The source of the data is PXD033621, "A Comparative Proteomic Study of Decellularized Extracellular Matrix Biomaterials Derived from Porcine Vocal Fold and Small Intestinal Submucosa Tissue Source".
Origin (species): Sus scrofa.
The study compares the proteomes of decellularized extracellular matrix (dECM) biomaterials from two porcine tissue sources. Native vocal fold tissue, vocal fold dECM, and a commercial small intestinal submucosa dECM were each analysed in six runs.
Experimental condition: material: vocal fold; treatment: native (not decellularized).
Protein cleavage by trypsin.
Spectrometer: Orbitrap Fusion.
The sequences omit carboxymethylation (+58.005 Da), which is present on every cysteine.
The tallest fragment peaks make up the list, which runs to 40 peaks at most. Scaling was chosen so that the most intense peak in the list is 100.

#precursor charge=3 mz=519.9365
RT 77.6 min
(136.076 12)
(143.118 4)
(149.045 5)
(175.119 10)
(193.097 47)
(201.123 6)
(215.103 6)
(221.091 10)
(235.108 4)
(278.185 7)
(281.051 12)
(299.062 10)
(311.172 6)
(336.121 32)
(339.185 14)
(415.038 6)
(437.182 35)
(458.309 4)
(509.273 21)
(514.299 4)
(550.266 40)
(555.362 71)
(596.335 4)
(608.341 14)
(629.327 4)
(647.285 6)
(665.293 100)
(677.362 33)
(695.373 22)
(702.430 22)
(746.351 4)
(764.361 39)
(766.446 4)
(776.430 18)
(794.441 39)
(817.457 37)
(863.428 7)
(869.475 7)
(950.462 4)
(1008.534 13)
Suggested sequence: VPTPNVSVVDLTCR
P(correct): 98%
Alternative assignments: -
PTMs: only the fixed ones; Monoisotopic mass: 1556.7868 Da; Precursor error: +0.5 ppm; Intensity explained: 57%; Observed mass: 1556.788 Da; Order taken from the database: V1-N5, T12-C13
Interpreted peaks:
(136.076 12) = unassigned
(143.118 4) = unassigned
(149.045 5) = unassigned
(175.119 10) = y1
(193.097 47) = unassigned
(201.123 6) = unassigned
(215.103 6) = internal VD
(221.091 10) = unassigned
(235.108 4) = unassigned
(278.185 7) = unassigned
(281.051 12) = unassigned
(299.062 10) = unassigned
(311.172 6) = internal PNV
(336.121 32) = unassigned
(339.185 14) = unassigned
(415.038 6) = unassigned
(437.182 35) = y3
(458.309 4) = unassigned
(509.273 21) = b5
(514.299 4) = unassigned
(550.266 40) = y4
(555.362 71) = unassigned
(596.335 4) = unassigned
(608.341 14) = b6
(629.327 4) = unassigned
(647.285 6) = y5-H2O
(665.293 100) = y5
(677.362 33) = b7-H2O
(695.373 22) = b7
(702.430 22) = unassigned
(746.351 4) = y6-H2O
(764.361 39) = y6
(766.446 4) = a8
(776.430 18) = b8-H2O
(794.441 39) = b8
(817.457 37) = unassigned
(863.428 7) = y7
(869.475 7) = unassigned
(950.462 4) = y8
(1008.534 13) = b10
Probably mixed in: GYDFPAVLR/2 at m/z 519.27, with b2 at 221.091; b3 at 336.121; y4 at 458.309; y5 at 555.362; y6 at 702.430; y7 at 817.457